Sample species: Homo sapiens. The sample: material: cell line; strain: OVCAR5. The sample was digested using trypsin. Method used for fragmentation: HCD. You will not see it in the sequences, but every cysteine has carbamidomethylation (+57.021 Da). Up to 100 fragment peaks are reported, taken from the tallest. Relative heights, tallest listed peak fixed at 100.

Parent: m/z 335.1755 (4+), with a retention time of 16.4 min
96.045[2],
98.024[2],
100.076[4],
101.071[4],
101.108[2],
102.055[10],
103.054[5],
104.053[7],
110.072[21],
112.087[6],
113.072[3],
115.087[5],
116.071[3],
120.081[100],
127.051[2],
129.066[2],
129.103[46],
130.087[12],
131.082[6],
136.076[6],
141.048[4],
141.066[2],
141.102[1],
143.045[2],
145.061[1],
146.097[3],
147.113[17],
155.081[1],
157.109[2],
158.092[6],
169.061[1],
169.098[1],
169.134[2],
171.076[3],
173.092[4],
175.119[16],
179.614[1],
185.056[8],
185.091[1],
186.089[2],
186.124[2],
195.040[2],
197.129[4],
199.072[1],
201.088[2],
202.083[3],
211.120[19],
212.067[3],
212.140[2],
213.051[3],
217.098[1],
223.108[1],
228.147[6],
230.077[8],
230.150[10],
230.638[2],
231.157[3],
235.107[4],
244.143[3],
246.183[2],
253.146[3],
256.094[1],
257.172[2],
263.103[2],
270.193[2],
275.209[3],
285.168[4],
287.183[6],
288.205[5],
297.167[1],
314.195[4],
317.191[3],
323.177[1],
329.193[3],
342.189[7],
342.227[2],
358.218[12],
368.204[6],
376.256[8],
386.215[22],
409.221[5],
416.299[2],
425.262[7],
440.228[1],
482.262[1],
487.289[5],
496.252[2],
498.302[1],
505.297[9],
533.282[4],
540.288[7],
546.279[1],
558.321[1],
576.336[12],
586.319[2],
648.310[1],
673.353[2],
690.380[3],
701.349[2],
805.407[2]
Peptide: ARGTFDNAETKK (confidence 99%)
Elemental formula: C56H92N18O20; Mass error: -0.5 ppm; Matched intensity: 62%; From protein: Cytoplasmic dynein 1 heavy chain 1 (DYNC1H1, Q14204); Protein positions: 1089-1100
Peaks accounted for: 101.108 immonium K, 102.055 immonium E, 112.087 immonium R-17, 120.081 immonium F, 129.103 y1-18, 130.087 y1-17, 147.113 y1, 158.092 internal-NA-28, 173.092 internal-AE-28, 186.089 internal-NA, 201.088 internal-AE, 202.083 internal-DN-28, 211.120 b2-17, 212.140 internal-TK-18, 228.147 b2, 230.077 internal-DN, 230.150 internal-TK, 235.107 internal-FD-28, 257.172 a3, 263.103 internal-FD, 275.209 y2, 285.168 b3, 358.218 a4, 368.204 b4-18, 376.256 y3, 386.215 b4, 487.289 y4-18, 505.297 y4, 533.282 b5, 558.321 y5-18, 576.336 y5, 648.310 b6, 673.353 y6-17, 690.380 y6, 805.407 y7